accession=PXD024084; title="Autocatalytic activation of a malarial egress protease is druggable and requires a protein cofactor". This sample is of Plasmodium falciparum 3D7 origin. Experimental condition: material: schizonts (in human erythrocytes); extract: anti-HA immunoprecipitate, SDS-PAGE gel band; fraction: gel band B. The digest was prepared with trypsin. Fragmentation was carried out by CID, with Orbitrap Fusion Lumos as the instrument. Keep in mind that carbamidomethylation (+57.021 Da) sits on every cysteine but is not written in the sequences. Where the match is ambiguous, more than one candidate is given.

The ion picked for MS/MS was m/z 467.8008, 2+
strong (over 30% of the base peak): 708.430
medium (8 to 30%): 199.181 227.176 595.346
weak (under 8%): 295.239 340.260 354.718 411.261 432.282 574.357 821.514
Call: ILIYALTK [98%]
Monoisotopic mass: 933.5899 Da; Matched intensity: 99%; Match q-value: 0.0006; Protein's organism: Plasmodium falciparum; Precursor neutral mass: 933.587 Da; Order taken from the database: L6-K8
Annotated peaks: 708.430 [y6], 227.176 [b2], 199.181 [a2], 595.346 [y5], 821.514 [y7], 354.718 [y6²⁺], 340.260 [b3], 432.282 [y4], 411.261 [y7²⁺], 574.357 [b5]